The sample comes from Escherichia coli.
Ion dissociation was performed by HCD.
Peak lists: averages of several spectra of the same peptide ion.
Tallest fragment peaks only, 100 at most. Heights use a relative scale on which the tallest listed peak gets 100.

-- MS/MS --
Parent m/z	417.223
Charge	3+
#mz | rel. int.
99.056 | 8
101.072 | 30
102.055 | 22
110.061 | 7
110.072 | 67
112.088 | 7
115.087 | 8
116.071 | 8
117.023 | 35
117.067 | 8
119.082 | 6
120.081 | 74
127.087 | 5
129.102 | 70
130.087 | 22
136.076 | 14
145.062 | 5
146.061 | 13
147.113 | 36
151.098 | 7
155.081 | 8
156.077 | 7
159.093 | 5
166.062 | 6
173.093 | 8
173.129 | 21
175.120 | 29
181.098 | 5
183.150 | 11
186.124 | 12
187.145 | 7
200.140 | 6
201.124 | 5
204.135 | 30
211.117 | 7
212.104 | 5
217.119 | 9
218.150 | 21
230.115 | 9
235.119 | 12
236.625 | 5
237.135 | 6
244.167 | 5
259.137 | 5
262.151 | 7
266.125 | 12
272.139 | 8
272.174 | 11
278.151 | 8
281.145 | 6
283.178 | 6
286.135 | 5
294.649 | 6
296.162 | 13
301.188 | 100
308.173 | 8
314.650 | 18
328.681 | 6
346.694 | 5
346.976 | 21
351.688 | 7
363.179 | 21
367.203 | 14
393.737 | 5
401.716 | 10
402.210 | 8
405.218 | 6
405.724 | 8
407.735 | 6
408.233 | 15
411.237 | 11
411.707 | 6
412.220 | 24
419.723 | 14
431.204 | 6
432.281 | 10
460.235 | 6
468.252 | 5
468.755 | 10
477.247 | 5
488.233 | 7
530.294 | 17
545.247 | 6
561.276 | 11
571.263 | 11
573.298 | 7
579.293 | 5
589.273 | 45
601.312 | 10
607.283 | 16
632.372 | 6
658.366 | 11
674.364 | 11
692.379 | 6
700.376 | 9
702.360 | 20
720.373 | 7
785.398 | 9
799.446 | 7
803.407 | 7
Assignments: 147.113 y1 | 204.135 y2 | 301.188 y3 | 151.098 y3++ | 530.294 y5 | 607.283 b5 | 720.373 b6 | 129.102 y1-H2O | 130.087 y1-NH3 | 186.124 y2-H2O | 283.178 y3-H2O | 411.237 y4-H2O | 412.220 y4-NH3 | 431.204 b3-H2O | 589.273 b5-H2O | 702.360 b6-H2O | 803.407 b7-H2O | 402.210 b7-H2O++ | 102.055 a1 | 579.293 a5 | 692.379 a6 | 101.072 imm Q | 112.088 imm R-NH3 | 136.076 imm Y
Rank 1: EYRGTLTQPGK (confidence 99%)
Mods: none | Monoisotopic mass: 1248.6463 Da | Intensity explained: 39% | From protein: Glutamine--tRNA ligase (glnS, P00962) | Species: Escherichia coli | Residues whose order the peaks leave open: E1-T5, T7-Q8